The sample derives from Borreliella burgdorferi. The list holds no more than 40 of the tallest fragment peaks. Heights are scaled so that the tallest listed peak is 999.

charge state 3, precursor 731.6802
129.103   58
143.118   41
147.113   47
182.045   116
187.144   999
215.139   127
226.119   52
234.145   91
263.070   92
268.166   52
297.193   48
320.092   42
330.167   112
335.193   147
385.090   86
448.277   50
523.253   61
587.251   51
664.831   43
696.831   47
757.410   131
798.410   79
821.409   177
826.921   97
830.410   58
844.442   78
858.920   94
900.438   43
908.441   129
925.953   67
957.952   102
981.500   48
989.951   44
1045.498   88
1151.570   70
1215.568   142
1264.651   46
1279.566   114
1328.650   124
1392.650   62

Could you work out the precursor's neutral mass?
Evaluating 3 × (m/z − 1.00728) gives 2192.019 Da.

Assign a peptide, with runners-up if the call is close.
TIDM[Oxidation]GPAVISM[Oxidation]HSPM[Oxidation]EITSK [firm, 99%]

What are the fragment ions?
147.113 → y1+ +K
234.145 → y2+ +S
335.193 → y3+ +T
448.277 → y4+ +I
821.409 → y7+ +PM[Oxidation]E
908.441 → y8+ +S
1045.498 → y9+ +H
523.253 → y9++
1279.566 → y11+ +SM[Oxidation]
1392.650 → y12+ +I
696.831 → y12++
830.410 → y15++ +PAV
858.920 → y16++ +G
989.951 → y18++ +DM[Oxidation]
215.139 → b2+ +TI
330.167 → b3+ +D
129.103 → y1-H2O+
757.410 → y7-CH4SO+
844.442 → y8-CH4SO+
981.500 → y9-CH4SO+
1215.568 → y11-CH4SO+
1328.650 → y12-CH4SO+
664.831 → y12-CH4SO++
798.410 → y15-CH4SO++
826.921 → y16-CH4SO++
957.952 → y18-CH4SO++
187.144 → a2+
226.119 → internal GPA
263.070 → internal DM[Oxidation]
268.166 → internal PAV
320.092 → internal DM[Oxidation]G

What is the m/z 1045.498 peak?
The annotation at m/z 1045.498 is y9+, which stands for the last 9 residues (HSPMEITSK), charge 1+.

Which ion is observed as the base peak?
m/z 187.144 represents a2+, namely the first 2 residues (TI), charge 1+, minus CO.